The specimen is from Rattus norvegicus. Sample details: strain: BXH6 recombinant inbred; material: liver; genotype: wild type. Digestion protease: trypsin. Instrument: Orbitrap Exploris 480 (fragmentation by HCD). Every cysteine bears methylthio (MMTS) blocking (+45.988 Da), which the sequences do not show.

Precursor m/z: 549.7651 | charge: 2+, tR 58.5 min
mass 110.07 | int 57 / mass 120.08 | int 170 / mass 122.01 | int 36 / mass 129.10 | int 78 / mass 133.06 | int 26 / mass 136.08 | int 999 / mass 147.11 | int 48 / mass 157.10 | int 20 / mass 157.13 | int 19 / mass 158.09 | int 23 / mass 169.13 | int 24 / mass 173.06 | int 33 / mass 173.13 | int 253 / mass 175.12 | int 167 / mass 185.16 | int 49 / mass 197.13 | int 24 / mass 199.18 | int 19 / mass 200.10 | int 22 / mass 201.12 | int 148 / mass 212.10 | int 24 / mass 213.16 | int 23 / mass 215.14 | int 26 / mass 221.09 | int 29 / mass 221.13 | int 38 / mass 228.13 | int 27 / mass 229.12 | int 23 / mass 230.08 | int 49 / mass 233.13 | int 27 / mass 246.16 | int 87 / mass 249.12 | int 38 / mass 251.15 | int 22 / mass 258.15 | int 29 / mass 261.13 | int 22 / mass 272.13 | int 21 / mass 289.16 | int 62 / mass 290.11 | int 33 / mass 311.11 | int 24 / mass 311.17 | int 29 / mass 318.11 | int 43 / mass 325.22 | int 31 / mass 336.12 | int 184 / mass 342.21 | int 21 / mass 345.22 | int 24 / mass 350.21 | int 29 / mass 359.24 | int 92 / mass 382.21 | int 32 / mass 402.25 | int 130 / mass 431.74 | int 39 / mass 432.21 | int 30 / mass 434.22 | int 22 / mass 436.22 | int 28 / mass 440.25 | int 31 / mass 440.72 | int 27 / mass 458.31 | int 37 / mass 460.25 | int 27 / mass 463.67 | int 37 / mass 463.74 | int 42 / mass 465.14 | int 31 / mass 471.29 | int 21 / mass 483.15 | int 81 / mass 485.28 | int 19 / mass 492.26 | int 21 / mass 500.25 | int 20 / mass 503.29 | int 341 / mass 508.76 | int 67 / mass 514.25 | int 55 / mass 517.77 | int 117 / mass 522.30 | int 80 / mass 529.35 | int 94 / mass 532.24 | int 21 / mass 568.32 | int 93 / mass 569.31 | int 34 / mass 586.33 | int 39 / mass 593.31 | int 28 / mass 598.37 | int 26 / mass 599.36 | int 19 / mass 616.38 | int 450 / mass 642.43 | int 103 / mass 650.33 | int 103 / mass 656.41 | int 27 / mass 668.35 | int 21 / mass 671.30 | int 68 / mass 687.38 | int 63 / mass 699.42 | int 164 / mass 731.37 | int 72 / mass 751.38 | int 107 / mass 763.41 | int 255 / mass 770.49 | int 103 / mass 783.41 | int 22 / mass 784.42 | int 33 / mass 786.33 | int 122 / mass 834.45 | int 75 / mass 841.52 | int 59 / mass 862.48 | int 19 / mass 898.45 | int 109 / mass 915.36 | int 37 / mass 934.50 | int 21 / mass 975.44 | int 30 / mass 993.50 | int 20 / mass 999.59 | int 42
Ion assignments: 175.12: y1, 289.16: y2, 402.25: y3, 503.29: y4, 616.38: y5, 763.41: y6, 382.21: y6 2+, 463.74: y7 2+, 173.06: b2, 336.12: b3, 483.15: b4, 158.09: y1-NH3, 272.13: y2-NH3, 485.28: y4-H2O, 598.37: y5-H2O, 699.42: y6-CH4SO, 350.21: y6-CH4SO 2+, 862.48: y7-CH4SO, 431.74: y7-CH4SO 2+, 318.11: b3-H2O, 465.14: b4-H2O, 532.24: b5-CH4SO, 517.77: precursor-CH4SO 2+, 197.13: internal-LT-H2O, 215.14: internal-LT, 221.09: internal-GY, 228.13: internal-LN, 233.13: internal-M(ox)L-CO, 261.13: internal-M(ox)L, 311.11: internal-YM(ox), 136.08: imm(Y)
Putative peptide: DGYM(ox)LTLNR
Confidence: secure
PTMs: oxidation on M4; Molecular formula: C46H75N13O16S; Explained intensity: 49%; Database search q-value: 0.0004; Source protein: Fetuin-B (Fetub, Q9QX79); Protein positions: 61-69; Measured neutral mass: 1097.516 Da; Stretches of unproven order: D1-G2
Probable co-eluting peptide: VGTAQLALVAR/2 at m/z 549.84, with 157.10: b2, 246.16: y2, 258.15: b3, 345.22: y3, 458.31: y4, 529.35: y5, 642.43: y6, 770.49: y7, 841.52: y8, 999.59: y10